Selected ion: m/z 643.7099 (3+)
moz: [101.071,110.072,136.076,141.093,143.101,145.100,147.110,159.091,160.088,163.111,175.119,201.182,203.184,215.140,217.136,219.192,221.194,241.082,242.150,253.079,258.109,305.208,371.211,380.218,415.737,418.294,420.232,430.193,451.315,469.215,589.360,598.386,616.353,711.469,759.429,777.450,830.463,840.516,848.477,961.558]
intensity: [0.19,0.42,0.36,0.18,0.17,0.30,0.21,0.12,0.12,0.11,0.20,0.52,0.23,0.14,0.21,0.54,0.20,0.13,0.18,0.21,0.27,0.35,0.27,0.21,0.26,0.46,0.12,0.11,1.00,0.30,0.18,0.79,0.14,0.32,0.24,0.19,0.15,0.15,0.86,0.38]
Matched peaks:
- 451.32: y1 +K[iTRAQ8plex]
- 598.39: y2 +F
- 711.47: y3 +I
- 840.52: y4 +E
- 418.29: b1 +[iTRAQ8plex]-I
- 589.36: b3 +GN
- 777.45: b5 +ST
- 848.48: b6 +A
- 961.56: b7 +I
- 759.43: b5-H2O
- 830.46: b6-H2O
- 242.15: internal IQ
- 258.11: internal QE
- 101.07: immonium Q
Proposed peptide: [iTRAQ8plex]-IGNSTAIQEIFK[iTRAQ8plex]
Est. probability: 50%
Runners-up: [iTRAQ8plex]-IGNSTAIQELFK[iTRAQ8plex] 50%

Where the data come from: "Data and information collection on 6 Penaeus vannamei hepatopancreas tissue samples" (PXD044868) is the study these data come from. Material from Penaeus vannamei was analysed. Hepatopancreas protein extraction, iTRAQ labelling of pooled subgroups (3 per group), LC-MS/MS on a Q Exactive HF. Conditions of this sample: material: hepatopancreas; treatment: white spot syndrome virus infection; time: 12 h post infection. enzyme=trypsin. Measured on Q Exactive HF.